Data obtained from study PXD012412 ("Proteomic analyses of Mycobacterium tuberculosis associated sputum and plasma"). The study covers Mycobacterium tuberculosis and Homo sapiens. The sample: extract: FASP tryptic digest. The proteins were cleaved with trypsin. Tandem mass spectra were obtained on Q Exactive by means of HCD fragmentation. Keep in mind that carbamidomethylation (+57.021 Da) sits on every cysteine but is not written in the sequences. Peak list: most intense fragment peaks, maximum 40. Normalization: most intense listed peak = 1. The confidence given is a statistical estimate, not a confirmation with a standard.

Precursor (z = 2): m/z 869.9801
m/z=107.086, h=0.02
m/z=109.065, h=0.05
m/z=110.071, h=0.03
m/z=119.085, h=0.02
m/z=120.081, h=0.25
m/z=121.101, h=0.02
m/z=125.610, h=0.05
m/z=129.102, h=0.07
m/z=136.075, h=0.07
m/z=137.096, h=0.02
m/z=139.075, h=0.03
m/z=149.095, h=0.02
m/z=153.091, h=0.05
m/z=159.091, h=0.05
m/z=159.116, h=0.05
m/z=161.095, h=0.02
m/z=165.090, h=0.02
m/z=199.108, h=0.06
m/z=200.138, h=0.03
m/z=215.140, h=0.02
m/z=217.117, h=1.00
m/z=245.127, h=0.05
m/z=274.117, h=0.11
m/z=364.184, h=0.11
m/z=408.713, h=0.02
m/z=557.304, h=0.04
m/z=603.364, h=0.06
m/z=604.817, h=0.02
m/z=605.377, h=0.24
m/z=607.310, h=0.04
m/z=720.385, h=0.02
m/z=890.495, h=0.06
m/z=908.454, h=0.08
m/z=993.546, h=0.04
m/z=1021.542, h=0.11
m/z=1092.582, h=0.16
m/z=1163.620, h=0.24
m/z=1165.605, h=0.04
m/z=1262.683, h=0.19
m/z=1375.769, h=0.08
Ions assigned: y(2)+ 217.117 | y(3)+ 364.184 | b(2)+ 274.117 | b(5)+ 557.304 | b(8)+ 908.454 | b(9)+ 1021.542 | b(10)+ 1092.582 | b(11)+ 1163.620 | b(12)+ 1262.683 | b(13)+ 1375.769 | y(2)-H2O+ 199.108 | a(9)+ 993.546 | internal FP 245.127 | imm(H) 110.071 | imm(F) 120.081 | imm(W) 159.091
Candidates: {"SWVLAVDHLAAVLFPT": "99%"}
PTMs: none
Calculated monoisotopic mass: 1737.9454 Da
Precursor mass error: +0.1 ppm
Protein: Protein LEG1 homolog (LEG1, Q6P5S2)
Protein positions: 239-254
Taxon: Homo sapiens
Precursor neutral mass: 1737.946 Da